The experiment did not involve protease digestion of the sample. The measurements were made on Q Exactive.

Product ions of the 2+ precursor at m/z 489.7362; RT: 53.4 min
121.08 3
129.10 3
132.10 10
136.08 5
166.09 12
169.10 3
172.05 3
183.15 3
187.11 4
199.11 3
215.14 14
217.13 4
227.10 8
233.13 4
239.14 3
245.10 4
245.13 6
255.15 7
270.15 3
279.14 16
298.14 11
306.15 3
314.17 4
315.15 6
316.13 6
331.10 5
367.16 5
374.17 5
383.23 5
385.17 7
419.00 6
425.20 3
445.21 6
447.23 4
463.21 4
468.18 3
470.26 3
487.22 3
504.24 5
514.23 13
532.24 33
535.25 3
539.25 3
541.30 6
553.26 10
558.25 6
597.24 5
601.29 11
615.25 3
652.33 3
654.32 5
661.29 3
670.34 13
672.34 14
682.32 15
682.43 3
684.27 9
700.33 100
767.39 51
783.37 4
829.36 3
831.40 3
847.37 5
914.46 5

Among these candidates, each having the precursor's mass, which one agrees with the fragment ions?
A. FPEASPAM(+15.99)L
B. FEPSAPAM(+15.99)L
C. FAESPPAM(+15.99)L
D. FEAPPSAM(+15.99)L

Selected: A, FPEASPAM(+15.99)L.

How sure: confident, 99%
What each peak is: 700.33 [b7], 767.39 [y8-CH4SO], 532.24 [b5], 279.14 [y2], 682.32 [b7-H2O], 672.34 [a7], 215.14 [y2-CH4SO], 514.23 [b5-H2O], 670.34 [y7-CH4SO], 298.14 [int. PEA], 553.26 [int. PEASPA], 132.10 [y1], 227.10 [int. PE], 385.17 [int. PEAS], 541.30 [y6-CH4SO], 245.13 [b2], 445.21 [b4], 316.13 [int. PAM(+15.99)], 374.17 [b3], 383.23 [y4-CH4SO], 847.37 [b8], 783.37 [b8-CH4SO], 447.23 [y4], 217.13 [a2], 199.11 [int. PE-CO], 470.26 [y5-CH4SO], 829.36 [b8-H2O], 169.10 [int. PA], 831.40 [y8]